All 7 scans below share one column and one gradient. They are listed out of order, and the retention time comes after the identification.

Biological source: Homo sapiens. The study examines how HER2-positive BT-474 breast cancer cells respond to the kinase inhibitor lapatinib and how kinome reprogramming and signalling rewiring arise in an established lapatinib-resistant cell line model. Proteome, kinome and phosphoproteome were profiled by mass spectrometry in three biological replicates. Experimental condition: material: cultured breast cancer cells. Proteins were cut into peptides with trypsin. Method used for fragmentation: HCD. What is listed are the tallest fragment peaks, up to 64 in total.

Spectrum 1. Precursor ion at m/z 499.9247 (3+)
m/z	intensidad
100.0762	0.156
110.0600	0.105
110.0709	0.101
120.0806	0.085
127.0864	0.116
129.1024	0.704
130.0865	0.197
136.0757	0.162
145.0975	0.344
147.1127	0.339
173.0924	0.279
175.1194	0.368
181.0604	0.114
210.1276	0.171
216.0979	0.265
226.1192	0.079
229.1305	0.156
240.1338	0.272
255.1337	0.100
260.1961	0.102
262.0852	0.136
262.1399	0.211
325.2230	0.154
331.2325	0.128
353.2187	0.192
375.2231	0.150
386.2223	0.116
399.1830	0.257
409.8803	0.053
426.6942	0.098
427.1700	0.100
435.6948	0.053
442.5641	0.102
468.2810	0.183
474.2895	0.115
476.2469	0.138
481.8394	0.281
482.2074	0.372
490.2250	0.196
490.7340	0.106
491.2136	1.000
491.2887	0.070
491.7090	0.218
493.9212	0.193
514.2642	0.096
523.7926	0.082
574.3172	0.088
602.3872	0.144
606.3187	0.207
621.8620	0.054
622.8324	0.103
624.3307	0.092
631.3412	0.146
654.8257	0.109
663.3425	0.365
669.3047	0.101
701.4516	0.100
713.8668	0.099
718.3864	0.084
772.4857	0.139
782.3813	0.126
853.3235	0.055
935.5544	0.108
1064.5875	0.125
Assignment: ATNM[Oxidation]EYAVKVIDK (99%)
Marked peaks:
y1 +K: 147.1127
y2 +D: 262.1399
y3 +I: 375.2231
y4 +V: 474.2895
y5 +K: 602.3872
y6 +V: 701.4516
y7 +A: 772.4857
y8 +Y: 935.5544
y8++: 468.2810
y9 +E: 1064.5875
y10++ +M[Oxidation]: 606.3187
y11++ +N: 663.3425
y11+++: 442.5641
y12++ +T: 713.8668
y12+++: 476.2469
b2 +AT: 173.0924
y1-H2O: 129.1024
y1-NH3: 130.0865
y9-H2O++: 523.7926
y10-CH4SO++: 574.3172
y11-CH4SO++: 631.3412
y11-NH3++: 654.8257
a2: 145.0975
parent-H2O+++: 493.9212
imm(Y): 136.0757
Eluted at 49.2 min

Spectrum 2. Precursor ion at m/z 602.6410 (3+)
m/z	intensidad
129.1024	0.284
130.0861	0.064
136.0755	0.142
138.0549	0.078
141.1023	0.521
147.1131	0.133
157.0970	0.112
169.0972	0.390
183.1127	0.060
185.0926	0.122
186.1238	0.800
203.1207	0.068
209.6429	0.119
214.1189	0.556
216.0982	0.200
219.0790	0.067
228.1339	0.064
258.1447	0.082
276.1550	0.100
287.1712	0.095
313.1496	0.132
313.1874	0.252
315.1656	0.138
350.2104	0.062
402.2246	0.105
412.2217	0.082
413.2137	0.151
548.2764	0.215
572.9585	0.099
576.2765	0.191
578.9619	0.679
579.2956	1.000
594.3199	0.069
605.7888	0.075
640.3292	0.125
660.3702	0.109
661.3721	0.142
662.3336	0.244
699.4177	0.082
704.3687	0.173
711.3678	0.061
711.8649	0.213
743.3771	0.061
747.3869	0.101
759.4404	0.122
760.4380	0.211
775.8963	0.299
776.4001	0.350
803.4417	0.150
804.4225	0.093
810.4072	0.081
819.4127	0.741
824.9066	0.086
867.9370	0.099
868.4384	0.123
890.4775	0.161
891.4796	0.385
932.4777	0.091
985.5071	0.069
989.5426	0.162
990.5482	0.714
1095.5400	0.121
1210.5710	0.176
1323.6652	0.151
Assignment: APSGAVLDYEVKYHEK (99%)
Marked peaks:
y1 +K: 147.1131
y2 +E: 276.1550
y3 +H: 413.2137
y4 +Y: 576.2765
y5 +K: 704.3687
y6 +V: 803.4417
y6++: 402.2246
y7 +E: 932.4777
y8 +Y: 1095.5400
y8++: 548.2764
y9 +D: 1210.5710
y9++: 605.7888
y10 +L: 1323.6652
y10++: 662.3336
y11++ +V: 711.8649
y12++ +A: 747.3869
y13++ +G: 775.8963
y14++ +S: 819.4127
y15++ +P: 867.9370
y15+++: 578.9619
b2 +AP: 169.0972
b4 +SG: 313.1496
b8: 711.3678
y1-H2O: 129.1024
y1-NH3: 130.0861
y2-H2O: 258.1447
y14-H2O++: 810.4072
a2: 141.1023
a3: 228.1339
int(SGA): 216.0982
int(SGAV): 315.1656
int(PSGAV): 412.2217
imm(Y): 136.0755
y15+++ 13C: 579.2956
y13++ 13C: 776.4001
y15++ 13C: 868.4384
Eluted at 55.3 min

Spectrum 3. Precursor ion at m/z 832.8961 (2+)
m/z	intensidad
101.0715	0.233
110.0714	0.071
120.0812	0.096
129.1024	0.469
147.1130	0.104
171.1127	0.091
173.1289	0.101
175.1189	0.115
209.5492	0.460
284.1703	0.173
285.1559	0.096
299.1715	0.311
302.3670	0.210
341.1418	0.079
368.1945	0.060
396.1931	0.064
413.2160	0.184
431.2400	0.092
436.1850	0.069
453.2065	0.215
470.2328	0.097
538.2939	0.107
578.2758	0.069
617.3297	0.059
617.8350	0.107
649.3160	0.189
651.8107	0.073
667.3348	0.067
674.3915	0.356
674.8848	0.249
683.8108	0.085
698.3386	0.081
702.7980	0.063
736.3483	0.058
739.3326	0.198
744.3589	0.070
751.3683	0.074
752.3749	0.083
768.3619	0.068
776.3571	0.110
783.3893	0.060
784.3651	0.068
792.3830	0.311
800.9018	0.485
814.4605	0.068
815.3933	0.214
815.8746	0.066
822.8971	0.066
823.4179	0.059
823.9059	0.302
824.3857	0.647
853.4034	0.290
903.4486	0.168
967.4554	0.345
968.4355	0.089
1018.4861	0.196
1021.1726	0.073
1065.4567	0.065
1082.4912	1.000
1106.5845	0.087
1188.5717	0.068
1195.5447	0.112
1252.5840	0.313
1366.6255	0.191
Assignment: LGQNGLDNGFAM[Oxidation]FHK (99%)
Marked peaks:
y1 +K: 147.1130
y2 +H: 284.1703
y3 +F: 431.2400
y4 +M[Oxidation]: 578.2758
y5 +A: 649.3160
y7 +GF: 853.4034
y8 +N: 967.4554
y9 +D: 1082.4912
y10 +L: 1195.5447
y11 +G: 1252.5840
y12 +N: 1366.6255
y12++: 683.8108
y14++ +GQ: 776.3571
b2 +LG: 171.1127
b3 +Q: 299.1715
b4 +N: 413.2160
b5 +G: 470.2328
b7 +LD: 698.3386
y1-H2O: 129.1024
y8-CH4SO: 903.4486
y9-NH3: 1065.4567
y12-CH4SO++: 651.8107
y13-NH3++: 739.3326
y14-CH4SO++: 744.3589
b4-NH3: 396.1931
b5-NH3: 453.2065
parent-CH4SO++: 800.9018
parent-H2O++: 823.9059
parent-NH3++: 824.3857
int(NGL): 285.1559
imm(Q): 101.0715
imm(H): 110.0714
imm(F): 120.0812
Eluted at 66.9 min

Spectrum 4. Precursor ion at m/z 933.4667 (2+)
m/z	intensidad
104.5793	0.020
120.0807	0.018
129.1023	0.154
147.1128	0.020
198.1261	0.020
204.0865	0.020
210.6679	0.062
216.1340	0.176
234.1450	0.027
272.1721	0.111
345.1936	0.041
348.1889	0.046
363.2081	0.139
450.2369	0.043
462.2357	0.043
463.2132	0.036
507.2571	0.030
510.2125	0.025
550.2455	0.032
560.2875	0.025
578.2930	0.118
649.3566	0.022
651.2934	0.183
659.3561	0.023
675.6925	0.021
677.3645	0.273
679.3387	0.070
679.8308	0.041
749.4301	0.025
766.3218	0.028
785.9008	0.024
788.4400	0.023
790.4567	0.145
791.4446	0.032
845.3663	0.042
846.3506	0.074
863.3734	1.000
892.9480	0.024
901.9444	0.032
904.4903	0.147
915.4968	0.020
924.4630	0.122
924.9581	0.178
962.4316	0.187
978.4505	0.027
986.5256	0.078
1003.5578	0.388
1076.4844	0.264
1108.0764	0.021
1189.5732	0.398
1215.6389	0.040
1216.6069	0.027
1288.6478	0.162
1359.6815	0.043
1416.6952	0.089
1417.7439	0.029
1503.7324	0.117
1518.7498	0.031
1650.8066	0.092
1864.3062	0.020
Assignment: SKFSGAVLNVPDTSDNSK (99%)
Marked peaks:
y1 +K: 147.1128
y2 +S: 234.1450
y3 +N: 348.1889
y4 +D: 463.2132
y5 +S: 550.2455
y6 +T: 651.2934
y7 +D: 766.3218
y8 +P: 863.3734
y9 +V: 962.4316
y10 +N: 1076.4844
y11 +L: 1189.5732
y12 +V: 1288.6478
y13 +A: 1359.6815
y14 +G: 1416.6952
y15 +S: 1503.7324
y16 +F: 1650.8066
b2 +SK: 216.1340
b3 +F: 363.2081
b4 +S: 450.2369
b5 +G: 507.2571
b6 +A: 578.2930
b7 +V: 677.3645
b8 +L: 790.4567
b9 +N: 904.4903
b10 +V: 1003.5578
b12 +PD: 1215.6389
b15 +TSD: 1518.7498
y1-H2O: 129.1023
y8-H2O: 845.3663
y8-NH3: 846.3506
b2-H2O: 198.1261
b3-H2O: 345.1936
b6-H2O: 560.2875
b7-H2O: 659.3561
b10-NH3: 986.5256
parent-H2O++: 924.4630
parent-NH3++: 924.9581
imm(F): 120.0807
Eluted at 60.8 min

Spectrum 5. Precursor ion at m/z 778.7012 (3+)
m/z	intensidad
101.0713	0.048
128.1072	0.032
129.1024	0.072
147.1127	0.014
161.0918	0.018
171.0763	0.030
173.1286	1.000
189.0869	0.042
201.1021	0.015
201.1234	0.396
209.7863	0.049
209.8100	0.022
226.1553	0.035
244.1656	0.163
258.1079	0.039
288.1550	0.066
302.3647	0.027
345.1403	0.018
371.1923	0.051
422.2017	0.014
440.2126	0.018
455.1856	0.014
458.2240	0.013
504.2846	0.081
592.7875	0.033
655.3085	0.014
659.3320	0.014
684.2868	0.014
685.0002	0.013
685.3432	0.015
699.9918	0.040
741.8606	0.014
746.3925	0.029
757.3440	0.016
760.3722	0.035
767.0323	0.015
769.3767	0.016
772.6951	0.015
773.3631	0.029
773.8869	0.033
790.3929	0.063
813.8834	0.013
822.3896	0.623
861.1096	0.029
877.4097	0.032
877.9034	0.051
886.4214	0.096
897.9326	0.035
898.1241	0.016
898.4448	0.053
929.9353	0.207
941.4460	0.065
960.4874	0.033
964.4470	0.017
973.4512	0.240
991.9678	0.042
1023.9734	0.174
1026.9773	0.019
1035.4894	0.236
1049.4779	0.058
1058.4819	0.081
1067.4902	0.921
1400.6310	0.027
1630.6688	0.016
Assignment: TVSTSSQPEENVDRANDM[Oxidation]LPK (99%)
Marked peaks:
y1 +K: 147.1127
y2 +P: 244.1656
y4 +M[Oxidation]L: 504.2846
y8: 960.4874
y14++: 822.3896
y15++ +Q: 886.4214
y16++ +S: 929.9353
y17++ +S: 973.4512
y18++ +T: 1023.9734
y19++ +S: 1067.4902
b2 +TV: 201.1234
b3 +S: 288.1550
y1-H2O: 129.1024
y2-H2O: 226.1553
y14-CH4SO++: 790.3929
y15-H2O++: 877.4097
y15-NH3++: 877.9034
y16-CH4SO++: 897.9326
y17-CH4SO++: 941.4460
y17-H2O++: 964.4470
y18-CH4SO++: 991.9678
y19-CH4SO++: 1035.4894
b4-H2O: 371.1923
b5-H2O: 458.2240
b14-NH3++: 757.3440
a2: 173.1286
parent-H2O+++: 772.6951
int(ST-CO): 161.0918
int(ST-H2O): 171.0763
int(ST): 189.0869
int(PEENVD): 684.2868
imm(Q): 101.0713
Eluted at 48.0 min

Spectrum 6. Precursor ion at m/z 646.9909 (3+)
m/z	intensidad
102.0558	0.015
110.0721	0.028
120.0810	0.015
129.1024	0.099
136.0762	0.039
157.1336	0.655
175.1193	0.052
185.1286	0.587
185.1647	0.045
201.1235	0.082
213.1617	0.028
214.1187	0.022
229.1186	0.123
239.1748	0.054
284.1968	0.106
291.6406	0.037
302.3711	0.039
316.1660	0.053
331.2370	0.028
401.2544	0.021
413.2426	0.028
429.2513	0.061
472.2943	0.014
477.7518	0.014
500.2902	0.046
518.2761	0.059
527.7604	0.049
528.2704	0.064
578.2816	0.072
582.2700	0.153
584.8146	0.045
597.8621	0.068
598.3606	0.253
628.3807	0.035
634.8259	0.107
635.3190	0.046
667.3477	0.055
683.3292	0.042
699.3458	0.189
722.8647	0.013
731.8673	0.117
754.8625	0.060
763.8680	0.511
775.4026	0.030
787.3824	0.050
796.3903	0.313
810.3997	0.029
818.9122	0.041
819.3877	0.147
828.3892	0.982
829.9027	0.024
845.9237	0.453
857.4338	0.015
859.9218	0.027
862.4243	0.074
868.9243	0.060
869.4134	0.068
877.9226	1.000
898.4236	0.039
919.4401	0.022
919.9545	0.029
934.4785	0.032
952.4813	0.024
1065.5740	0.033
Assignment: ALVEEEITRNTTPM[Oxidation]YR (99%)
Marked peaks:
y1 +R: 175.1193
y4 +PM[Oxidation]Y: 582.2700
y4++: 291.6406
y8++: 527.7604
y9++ +T: 578.2816
y10++ +I: 634.8259
y11++ +E: 699.3458
y12++ +E: 763.8680
y13++ +E: 828.3892
y14++ +V: 877.9226
b2 +AL: 185.1286
b3 +V: 284.1968
b4 +E: 413.2426
y4-CH4SO: 518.2761
y11-CH4SO++: 667.3477
y12-CH4SO++: 731.8673
y12-H2O++: 754.8625
y13-CH4SO++: 796.3903
y13-H2O++: 819.3877
y14-CH4SO++: 845.9237
y14-H2O++: 868.9243
y14-NH3++: 869.4134
a2: 157.1336
int(LV-CO): 185.1647
int(VE-CO): 201.1235
int(LV): 213.1617
int(VE): 229.1186
imm(E): 102.0558
imm(Y): 136.0762
Eluted at 62.4 min

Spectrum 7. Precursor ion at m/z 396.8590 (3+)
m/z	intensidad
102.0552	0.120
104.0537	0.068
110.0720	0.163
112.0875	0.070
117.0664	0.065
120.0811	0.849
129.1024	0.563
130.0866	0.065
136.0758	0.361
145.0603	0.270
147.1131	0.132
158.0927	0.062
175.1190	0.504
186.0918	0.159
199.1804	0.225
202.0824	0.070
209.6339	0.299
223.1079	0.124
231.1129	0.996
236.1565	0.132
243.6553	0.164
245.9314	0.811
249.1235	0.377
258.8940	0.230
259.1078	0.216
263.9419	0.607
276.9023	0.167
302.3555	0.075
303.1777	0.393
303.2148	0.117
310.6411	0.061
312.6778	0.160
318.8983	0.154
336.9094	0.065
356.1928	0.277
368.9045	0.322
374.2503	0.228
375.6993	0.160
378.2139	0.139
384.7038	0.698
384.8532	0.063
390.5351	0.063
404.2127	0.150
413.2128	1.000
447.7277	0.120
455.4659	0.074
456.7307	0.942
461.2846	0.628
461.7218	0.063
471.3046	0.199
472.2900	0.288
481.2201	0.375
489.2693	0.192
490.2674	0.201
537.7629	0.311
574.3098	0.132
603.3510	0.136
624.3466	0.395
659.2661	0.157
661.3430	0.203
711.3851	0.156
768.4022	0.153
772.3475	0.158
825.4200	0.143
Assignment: EFSGGSYSAKR (99%)
Marked peaks:
y1 +R: 175.1190
y2 +K: 303.2148
y3 +A: 374.2503
y4 +S: 461.2846
y5 +Y: 624.3466
y5++: 312.6778
y6 +S: 711.3851
y6++: 356.1928
y7 +G: 768.4022
y7++: 384.7038
y8 +G: 825.4200
y8++: 413.2128
y9++ +S: 456.7307
y1-NH3: 158.0927
y7-H2O++: 375.6993
y8-H2O++: 404.2127
y9-H2O++: 447.7277
b2-H2O: 259.1078
a1: 102.0552
a2: 249.1235
int(SG-CO): 117.0664
int(SG): 145.0603
int(SGG): 202.0824
imm(R-NH3): 112.0875
imm(F): 120.0811
imm(Y): 136.0758
Eluted at 27.8 min